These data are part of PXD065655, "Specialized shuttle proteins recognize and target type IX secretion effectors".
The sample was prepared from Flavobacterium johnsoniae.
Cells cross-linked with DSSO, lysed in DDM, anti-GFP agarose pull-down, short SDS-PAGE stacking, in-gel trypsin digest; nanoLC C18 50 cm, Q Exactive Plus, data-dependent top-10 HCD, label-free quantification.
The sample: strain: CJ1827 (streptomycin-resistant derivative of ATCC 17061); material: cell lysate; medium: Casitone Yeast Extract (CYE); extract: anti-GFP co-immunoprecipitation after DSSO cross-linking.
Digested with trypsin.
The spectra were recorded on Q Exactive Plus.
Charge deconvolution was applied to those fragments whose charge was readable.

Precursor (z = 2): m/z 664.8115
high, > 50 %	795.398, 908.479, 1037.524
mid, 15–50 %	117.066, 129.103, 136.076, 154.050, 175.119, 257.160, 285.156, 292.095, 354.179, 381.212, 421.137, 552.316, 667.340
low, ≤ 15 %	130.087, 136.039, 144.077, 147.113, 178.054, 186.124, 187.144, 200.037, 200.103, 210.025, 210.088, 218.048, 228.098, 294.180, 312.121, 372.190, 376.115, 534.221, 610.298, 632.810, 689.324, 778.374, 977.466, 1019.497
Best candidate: [+57.0215]-SM[+15.9949]ELQDTYLR [85%]
Mods: carbamidomethylation on the N-terminus and oxidation on M2
Calculated mass: 1327.6078 Da
Precursor mass error: +0.5 ppm
Backbone bonds with an ion: 6 of 9
Order not shown by the fragments: S1-M2, T7-L9
Peak annotations: a1 = 117.07, imm. Y = 136.08, y1 = 175.12, b2-64 = 228.10, b2 = 292.10, b3 = 421.14, b4 = 534.22, y4 = 552.32, precursor-64^2 = 632.81, y5 = 667.34, y6-17 = 778.37, y6 = 795.40, y7 = 908.48, y8 = 1037.52